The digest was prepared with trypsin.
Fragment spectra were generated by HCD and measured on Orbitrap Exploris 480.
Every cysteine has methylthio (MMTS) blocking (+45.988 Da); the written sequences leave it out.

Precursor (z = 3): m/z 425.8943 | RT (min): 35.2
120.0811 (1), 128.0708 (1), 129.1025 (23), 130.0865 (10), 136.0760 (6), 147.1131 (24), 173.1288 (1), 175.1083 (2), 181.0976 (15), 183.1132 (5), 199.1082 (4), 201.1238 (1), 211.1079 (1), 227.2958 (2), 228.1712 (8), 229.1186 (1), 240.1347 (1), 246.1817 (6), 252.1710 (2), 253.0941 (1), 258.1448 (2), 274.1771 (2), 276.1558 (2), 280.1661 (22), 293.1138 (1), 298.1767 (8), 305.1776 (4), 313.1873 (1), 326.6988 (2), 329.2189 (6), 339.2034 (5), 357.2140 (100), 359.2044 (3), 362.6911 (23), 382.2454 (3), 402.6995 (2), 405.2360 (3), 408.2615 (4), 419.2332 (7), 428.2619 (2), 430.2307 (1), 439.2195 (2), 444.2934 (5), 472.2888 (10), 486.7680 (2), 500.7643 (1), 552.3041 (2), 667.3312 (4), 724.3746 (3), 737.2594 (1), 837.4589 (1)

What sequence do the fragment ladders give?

Precursor neutral mass is 1274.661 Da (m/z 425.8943, charge state 3+).

Series: y; read from: C-terminus; start: water plus a proton (19.018):
y1 147.1131: +128.0953 = K
y2 276.1558: +129.0427 = E
y3 439.2195: +163.0637 = Y
y4 552.3041: +113.0846 = L/I
y5 667.3312: +115.0271 = D
Last y -> MH+ (whole peptide): 608.34 = a gap, left open

b ladder, read from the N-terminal end, beginning with a proton (1.007):
b? 359.2044: +358.1971 = a gap, left open
b? 472.2888: +113.0844 = L/I
b? 724.3746: +252.0858 = a gap that may be D + H (this step gives no order)
b? 837.4589: +113.0843 = L/I
Remainder from the last b ion to MH+ minus water: 420.20 = a gap, left open

From b 472.2888, y 667.3312 and the neutral mass: 137.06 = H

From these steps alone: <358.1971>LHDLYEK. Any L could be I.

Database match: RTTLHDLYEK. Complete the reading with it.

Gap 358.1971 -> RTT (358.196)
The whole peptide comes to 1274.662 Da, against 1274.661 measured.

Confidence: near certain, 99%
Annotation: {"y1+ +K": 147.11, "y2+ +E": 276.16, "y3+ +Y": 439.22, "y4+ +L": 552.30, "y5+ +D": 667.33, "y6++ +H": 402.70, "b3+ +RTT": 359.20, "b4+ +L": 472.29, "b5++ +H": 305.18, "b6+ +D": 724.37, "b6++": 362.69, "b7+ +L": 837.46, "b7++": 419.23, "b8++ +Y": 500.76, "y1-H2O+": 129.10, "y1-NH3+": 130.09, "y2-H2O+": 258.14, "y3-H2O++": 211.11, "a4+": 444.29, "imm(Y)": 136.08}